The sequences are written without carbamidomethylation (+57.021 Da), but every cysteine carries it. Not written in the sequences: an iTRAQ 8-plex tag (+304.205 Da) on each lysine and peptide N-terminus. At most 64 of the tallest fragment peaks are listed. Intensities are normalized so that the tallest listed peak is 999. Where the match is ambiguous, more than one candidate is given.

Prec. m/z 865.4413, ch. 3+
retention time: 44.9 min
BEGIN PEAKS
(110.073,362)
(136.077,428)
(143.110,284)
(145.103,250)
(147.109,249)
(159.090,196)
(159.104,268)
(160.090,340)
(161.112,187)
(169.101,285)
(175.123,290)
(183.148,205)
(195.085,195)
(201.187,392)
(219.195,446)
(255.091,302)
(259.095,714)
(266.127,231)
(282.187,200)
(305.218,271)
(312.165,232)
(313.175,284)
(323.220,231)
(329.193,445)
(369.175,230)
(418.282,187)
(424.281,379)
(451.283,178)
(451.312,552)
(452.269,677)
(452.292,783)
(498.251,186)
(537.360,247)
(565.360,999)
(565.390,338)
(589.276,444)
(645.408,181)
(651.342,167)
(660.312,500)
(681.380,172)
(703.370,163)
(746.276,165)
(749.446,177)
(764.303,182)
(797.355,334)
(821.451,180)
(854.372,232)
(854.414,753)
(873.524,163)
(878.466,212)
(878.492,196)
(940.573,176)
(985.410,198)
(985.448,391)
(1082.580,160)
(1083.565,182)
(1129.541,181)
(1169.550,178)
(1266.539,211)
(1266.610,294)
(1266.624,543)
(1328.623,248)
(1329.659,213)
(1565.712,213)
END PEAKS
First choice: FLPSEFGMDPALMGHAMEPGR
Certainty: confident
PTMs: only the fixed ones | Elemental formula: C108[13C]7H176N29[15N]O32S3 | Theoretical neutral mass: 2593.2434 Da | Error: +22.6 ppm | Share of listed intensity explained: 27% | Cleavages seen: 10 of 20 | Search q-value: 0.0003 | Taxon: Arachis hypogaea | Neutral mass: 2593.302 Da
Peak labels:
ion	m/z
imm. H	110.073
int GHA	266.127
y3-NH3	312.165
y3	329.193
a1	424.281
a2	537.360
b2	565.360
y5	589.276
y6	660.312
b4	749.446
b5	878.492
y9	985.448
b7	1082.580
y11	1169.550
y12	1266.610

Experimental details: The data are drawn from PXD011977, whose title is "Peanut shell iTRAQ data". The biological material was derived from Arachis hypogaea. The sample: run type: fraction series; material: shell; extract: high-pH reversed-phase peptide fraction; itraq channels: mixed treatment conditions. Protease used: trypsin. Instrument for these spectra: TripleTOF 5600.